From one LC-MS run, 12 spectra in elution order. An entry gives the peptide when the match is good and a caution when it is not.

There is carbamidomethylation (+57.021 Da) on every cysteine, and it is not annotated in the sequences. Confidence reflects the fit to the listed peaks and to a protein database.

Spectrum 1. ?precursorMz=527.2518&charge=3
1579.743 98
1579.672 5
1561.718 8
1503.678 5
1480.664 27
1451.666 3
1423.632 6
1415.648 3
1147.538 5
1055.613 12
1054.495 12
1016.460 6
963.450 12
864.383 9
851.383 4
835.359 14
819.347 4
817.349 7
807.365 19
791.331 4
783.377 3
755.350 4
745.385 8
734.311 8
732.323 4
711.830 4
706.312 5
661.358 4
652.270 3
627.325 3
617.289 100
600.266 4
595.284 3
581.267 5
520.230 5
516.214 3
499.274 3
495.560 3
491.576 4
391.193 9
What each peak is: 391.193 (y3 +SER); 520.230 (y4 +E); 617.289 (y5 +P); 745.385 (y6 +K); 1423.632 (y11); 1480.664 (y12 +G); 734.311 (b6); 835.359 (b7 +T); 963.450 (b8 +K); 595.284 (b10++ +PE); 600.266 (y5-NH3); 732.323 (y12-NH3++); 817.349 (b7-H2O); 706.312 (a6); 807.365 (a7)
Proposed peptide: VGTRCCTKPESER
Confidence in the match: very high
Mods: only the fixed ones | Formula: C61H106N22O23S2 | Monoisotopic mass: 1578.7243 Da | Neutral mass: 1578.734 Da | Residues the ladder does not order: T3-C6, S11-R13

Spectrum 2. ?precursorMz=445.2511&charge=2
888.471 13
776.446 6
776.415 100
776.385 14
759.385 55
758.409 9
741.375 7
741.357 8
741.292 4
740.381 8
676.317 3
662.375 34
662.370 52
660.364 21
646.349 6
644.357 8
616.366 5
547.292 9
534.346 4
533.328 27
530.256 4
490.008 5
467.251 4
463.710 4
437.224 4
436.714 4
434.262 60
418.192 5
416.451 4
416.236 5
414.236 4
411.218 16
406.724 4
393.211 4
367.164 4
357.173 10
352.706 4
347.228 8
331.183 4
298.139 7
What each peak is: 347.228 (y3 +SIK); 434.262 (y4 +S); 533.328 (y5 +V); 662.370 (y6 +E); 776.415 (y7 +N); 357.173 (b3 +LNE); 644.357 (y6-H2O); 758.409 (y7-H2O); 759.385 (y7-NH3)
Proposed peptide: LNEVSSIK
Confidence in the match: very high
Mods: none | Formula: C38H68N10O14 | Monoisotopic mass: 888.4916 Da | Neutral mass: 888.488 Da | Residues the ladder does not order: S6-K8

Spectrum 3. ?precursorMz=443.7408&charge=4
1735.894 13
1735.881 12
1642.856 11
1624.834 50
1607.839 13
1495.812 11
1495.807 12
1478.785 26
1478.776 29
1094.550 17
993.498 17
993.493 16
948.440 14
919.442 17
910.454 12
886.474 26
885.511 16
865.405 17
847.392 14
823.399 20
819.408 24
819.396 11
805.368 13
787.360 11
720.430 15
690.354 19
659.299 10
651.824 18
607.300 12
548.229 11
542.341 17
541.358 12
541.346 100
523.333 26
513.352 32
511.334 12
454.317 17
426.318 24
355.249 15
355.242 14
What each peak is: 823.399 (y6); 993.498 (y8 +GI); 1094.550 (y9 +T); 355.242 (b3 +RVV); 454.317 (b4 +V); 541.346 (b5 +S); 659.299 (y5-NH3); 919.442 (y7-NH3); 607.300 (y10-H2O++); 523.333 (b5-H2O); 1478.785 (b13-H2O); 1607.839 (b14-H2O); 426.318 (a4); 513.352 (a5); 886.474 (p++)
Proposed peptide: RVVVSHTGIFRDEEK
Confidence in the match: high
Mods: none | Formula: C77H126N24O24 | Monoisotopic mass: 1770.9377 Da | Neutral mass: 1770.934 Da | Residues the ladder does not order: R1-V3, G8-I9, F10-K15

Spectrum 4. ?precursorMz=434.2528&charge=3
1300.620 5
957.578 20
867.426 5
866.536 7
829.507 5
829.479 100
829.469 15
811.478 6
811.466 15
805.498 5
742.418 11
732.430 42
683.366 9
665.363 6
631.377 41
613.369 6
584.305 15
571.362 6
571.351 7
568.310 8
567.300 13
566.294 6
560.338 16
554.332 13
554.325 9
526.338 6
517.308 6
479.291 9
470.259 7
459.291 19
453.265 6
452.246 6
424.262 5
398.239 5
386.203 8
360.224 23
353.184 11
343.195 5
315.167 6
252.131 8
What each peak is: 360.224 (y3 +NVK); 459.291 (y4 +V); 560.338 (y5 +T); 631.377 (y6 +A); 732.430 (y7 +T); 829.479 (y8 +P); 957.578 (y9 +K); 479.291 (y9++); 343.195 (y3-NH3); 613.369 (y6-H2O); 811.466 (y8-H2O); 315.167 (int(TVN)); 386.203 (int(ATVN)); 398.239 (int(KPTA)); 470.259 (int(PTATV)); 584.305 (int(PTATVN))
Proposed peptide: TLEKPTATVNVK
Confidence in the match: very high
Mods: none | Formula: C57H101N15O19 | Monoisotopic mass: 1299.7398 Da | Neutral mass: 1299.737 Da | Residues the ladder does not order: T1-E3, N10-K12

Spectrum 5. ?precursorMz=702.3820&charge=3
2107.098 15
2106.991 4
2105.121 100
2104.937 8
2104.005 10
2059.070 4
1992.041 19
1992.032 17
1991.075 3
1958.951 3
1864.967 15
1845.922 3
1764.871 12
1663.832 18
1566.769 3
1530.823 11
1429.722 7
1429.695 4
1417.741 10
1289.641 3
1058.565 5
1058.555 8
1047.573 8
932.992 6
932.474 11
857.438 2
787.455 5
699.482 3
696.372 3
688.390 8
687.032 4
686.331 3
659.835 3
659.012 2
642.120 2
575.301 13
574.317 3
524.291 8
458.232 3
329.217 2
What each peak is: 575.301 (y5); 688.390 (y6 +L); 787.455 (y7 +V); 1047.573 (y9 +PY); 524.291 (y9++); 1429.722 (y13); 1566.769 (y14 +H); 1663.832 (y15 +P); 1764.871 (y16 +T); 932.474 (y17++ +V); 1992.041 (y18 +K); 1058.555 (b10); 659.835 (b12++ +PY); 1417.741 (b13 +V); 1530.823 (b14 +L); 1845.922 (y17-H2O); 696.372 (p-H2O+++); 2105.121 (p); 329.217 (int(KVT))
Proposed peptide: IKVTPHHGGMPYVLPTETK
Confidence in the match: very high
Mods: none | Formula: C96H153N25O26S | Monoisotopic mass: 2104.1139 Da | Neutral mass: 2104.124 Da | Residues the ladder does not order: H7-M10, P11-Y12, P15-K19

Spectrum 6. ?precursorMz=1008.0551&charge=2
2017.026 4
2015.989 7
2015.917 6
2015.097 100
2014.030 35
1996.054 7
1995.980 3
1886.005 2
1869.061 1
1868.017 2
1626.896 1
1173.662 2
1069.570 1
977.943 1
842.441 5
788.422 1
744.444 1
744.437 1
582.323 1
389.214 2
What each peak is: 389.214 (y3 +KNQ); 842.441 (y7); 1069.570 (y9 +NI); 744.437 (b7); 1173.662 (b11); 1626.896 (b15); 2015.097 (p)
Proposed peptide: KQGIGFITTNIPNELKNQ
Confidence in the match: low
Neutral mass: 2014.096 Da

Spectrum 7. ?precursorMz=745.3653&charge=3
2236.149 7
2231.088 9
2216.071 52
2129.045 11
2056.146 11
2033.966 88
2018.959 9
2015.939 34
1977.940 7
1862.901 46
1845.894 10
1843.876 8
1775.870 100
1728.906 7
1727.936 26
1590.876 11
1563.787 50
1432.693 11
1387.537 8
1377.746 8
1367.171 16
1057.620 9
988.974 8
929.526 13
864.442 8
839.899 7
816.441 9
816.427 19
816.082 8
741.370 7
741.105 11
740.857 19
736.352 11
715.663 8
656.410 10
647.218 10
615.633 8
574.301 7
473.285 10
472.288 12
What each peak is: 574.301 (y6); 1563.787 (y14); 1775.870 (y16 +PD); 1862.901 (y17 +S); 988.974 (y18++ +N); 2033.966 (y19 +G); 2015.939 (y19-H2O); 2129.045 (y20-H2O); 740.857 (b14-NH3++)
Proposed peptide: SLGNSPDPLELMDKYGADGVR
Confidence in the match: high
Mods: none | Formula: C95H152N26O34S | Monoisotopic mass: 2233.0685 Da | Neutral mass: 2233.074 Da | Residues the ladder does not order: S1-L2, P6-D7, P8-Y15, G16-R21

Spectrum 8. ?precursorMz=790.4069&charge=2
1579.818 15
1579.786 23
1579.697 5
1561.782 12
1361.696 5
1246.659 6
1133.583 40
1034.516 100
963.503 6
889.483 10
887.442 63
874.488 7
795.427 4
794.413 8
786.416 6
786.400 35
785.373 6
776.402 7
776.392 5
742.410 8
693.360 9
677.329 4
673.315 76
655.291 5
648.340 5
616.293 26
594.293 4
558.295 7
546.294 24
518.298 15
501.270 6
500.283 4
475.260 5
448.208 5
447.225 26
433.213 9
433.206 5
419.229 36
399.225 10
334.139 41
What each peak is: 448.208 (y4); 616.293 (y6 +PA); 673.315 (y7 +G); 786.400 (y8 +I); 887.442 (y9 +T); 1034.516 (y10 +F); 1133.583 (y11 +V); 1246.659 (y12 +I); 1361.696 (y13 +D); 334.139 (b3 +FAD); 447.225 (b4 +I); 546.294 (b5 +V); 693.360 (b6 +F); 794.413 (b7 +T); 558.295 (y11-H2O++); 776.402 (b7-H2O); 889.483 (b8-H2O); 419.229 (a4); 518.298 (a5); 399.225 (int(ADIV))
Proposed peptide: FADIVFTIGPADEGK
Confidence in the match: very high
Mods: none | Formula: C73H110N16O23 | Monoisotopic mass: 1578.7930 Da | Neutral mass: 1578.799 Da | Residues the ladder does not order: F1-A2, P10-A11, D12-K15

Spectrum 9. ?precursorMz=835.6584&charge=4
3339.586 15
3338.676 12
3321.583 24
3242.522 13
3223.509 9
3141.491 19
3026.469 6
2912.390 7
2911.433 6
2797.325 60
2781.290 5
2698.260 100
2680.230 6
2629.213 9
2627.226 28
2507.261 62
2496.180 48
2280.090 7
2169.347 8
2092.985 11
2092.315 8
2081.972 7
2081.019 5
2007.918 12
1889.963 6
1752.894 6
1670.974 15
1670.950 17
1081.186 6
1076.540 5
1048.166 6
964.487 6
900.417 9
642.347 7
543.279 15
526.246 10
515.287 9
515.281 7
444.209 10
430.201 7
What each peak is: 964.487 (y8); 1752.894 (y15); 1889.963 (y16 +H); 2280.090 (y19 +EFN); 2496.180 (y21 +SE); 2627.226 (y22 +M); 2698.260 (y23 +A); 2797.325 (y24 +V); 430.201 (b4); 543.279 (b5 +L); 642.347 (b6 +V); 2680.230 (y23-H2O); 3223.509 (y28-NH3); 526.246 (b5-NH3); 515.287 (a5); 3339.586 (p); 444.209 (int(TDNL))
Proposed peptide: VTDNLVAMSEEFNHGIKDFDLNDDTMLKK
Confidence in the match: high
Mods: none | Formula: C144H227N37O50S2 | Monoisotopic mass: 3338.5799 Da | Neutral mass: 3338.604 Da | Residues the ladder does not order: V1-N4, S9-E10, E11-N13, G15-L21, N22-K29

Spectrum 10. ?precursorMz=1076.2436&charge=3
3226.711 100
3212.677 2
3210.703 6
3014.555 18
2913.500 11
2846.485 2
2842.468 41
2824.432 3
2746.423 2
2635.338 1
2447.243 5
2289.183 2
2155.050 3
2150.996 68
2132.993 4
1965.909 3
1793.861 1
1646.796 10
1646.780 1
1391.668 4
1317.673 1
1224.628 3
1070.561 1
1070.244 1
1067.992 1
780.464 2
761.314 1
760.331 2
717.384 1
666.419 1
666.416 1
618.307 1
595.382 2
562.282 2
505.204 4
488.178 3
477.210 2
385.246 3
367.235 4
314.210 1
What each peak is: 562.282 (y6); 2289.183 (y20); 2447.243 (y22 +GT); 2842.468 (y26); 2913.500 (y27 +A); 3014.555 (y28 +T); 314.210 (b3 +LVT); 385.246 (b4 +A); 595.382 (b6 +PL); 666.419 (b7 +A); 780.464 (b8 +N); 2824.432 (y26-H2O); 367.235 (b4-H2O); 1070.244 (p-H2O+++); 1070.561 (p-NH3+++); 3226.711 (p)
Proposed peptide: LVTAPLANGTFNTQDLTLFKDYKLPSSSGK
Confidence in the match: high
Mods: none | Formula: C146H232N36O46 | Monoisotopic mass: 3225.6921 Da | Neutral mass: 3225.709 Da | Residues the ladder does not order: L1-V2, P5-L6, G9-T10, F11-L24, P25-K30

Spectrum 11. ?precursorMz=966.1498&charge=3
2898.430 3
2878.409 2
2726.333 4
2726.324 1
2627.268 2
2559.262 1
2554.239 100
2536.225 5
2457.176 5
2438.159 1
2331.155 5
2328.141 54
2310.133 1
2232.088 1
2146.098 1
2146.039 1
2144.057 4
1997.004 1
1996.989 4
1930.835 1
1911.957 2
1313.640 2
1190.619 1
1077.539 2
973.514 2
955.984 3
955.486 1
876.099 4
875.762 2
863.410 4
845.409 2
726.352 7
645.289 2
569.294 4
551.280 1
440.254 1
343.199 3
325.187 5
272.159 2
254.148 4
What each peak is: 726.352 (y6); 863.410 (y7 +H); 1077.539 (y9 +TL); 1190.619 (y10 +L); 955.486 (y17++); 1996.989 (y18 +S); 2144.057 (y19 +F); 2328.141 (y21 +PS); 2457.176 (y22 +E); 2554.239 (y23 +P); 875.762 (y24+++ +A); 2726.324 (y25 +T); 272.159 (b3 +GIT); 343.199 (b4 +A); 440.254 (b5 +P); 569.294 (b6 +E); 2310.133 (y21-H2O); 2536.225 (y23-H2O); 254.148 (b3-H2O); 325.187 (b4-H2O); 551.280 (b6-H2O); 645.289 (int(PEPSFS)); 876.099 (y24+++ isotope); 955.984 (y17++ isotope)
Proposed peptide: GITAPEPSFSPAFGEAFLTLHPTMYSK
Confidence in the match: high
Mods: none | Formula: C135H198N30O39S | Monoisotopic mass: 2895.4153 Da | Neutral mass: 2895.428 Da | Residues the ladder does not order: G1-I2, P7-S8, P11-F17, T19-L20, P22-K27

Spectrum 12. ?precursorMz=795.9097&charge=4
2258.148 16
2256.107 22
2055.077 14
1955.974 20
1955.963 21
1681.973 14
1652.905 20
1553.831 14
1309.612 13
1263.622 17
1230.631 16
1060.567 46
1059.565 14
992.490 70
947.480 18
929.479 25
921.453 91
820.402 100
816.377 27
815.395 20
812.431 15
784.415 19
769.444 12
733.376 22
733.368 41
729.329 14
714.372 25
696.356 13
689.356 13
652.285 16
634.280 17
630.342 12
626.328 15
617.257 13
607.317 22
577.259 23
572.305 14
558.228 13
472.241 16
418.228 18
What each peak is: 1553.831 (y15); 1652.905 (y16 +V); 1955.974 (y19 +DGM); 2055.077 (y20 +V); 714.372 (b7); 572.305 (y11-H2O++); 696.356 (b7-H2O)
Proposed peptide: LAEALESPISDVDGMVIAAHSDTGMLPLLSK
Confidence in the match: low
Neutral mass: 3179.610 Da
Likely co-fragmented peptide: IYDANGLSLLTSFATSTDVAEAK (3+, m/z 796.41): 418.228 (y4); 577.259 (b5); 634.280 (b6); 733.376 (y7); 820.402 (y8); 921.453 (y9); 947.480 (b9); 992.490 (y10); 1060.567 (b10)

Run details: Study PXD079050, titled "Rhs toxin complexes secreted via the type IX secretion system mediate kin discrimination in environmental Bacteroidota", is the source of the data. Taxonomy: Chryseobacterium nematophagum. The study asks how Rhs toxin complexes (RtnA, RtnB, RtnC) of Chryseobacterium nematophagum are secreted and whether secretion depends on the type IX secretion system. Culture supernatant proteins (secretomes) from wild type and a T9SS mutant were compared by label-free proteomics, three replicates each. Conditions of this sample: material: culture supernatant (secreted proteins); time: overnight culture; extract: TCA precipitation. The sample was digested using trypsin. Recorded on timsTOF HT.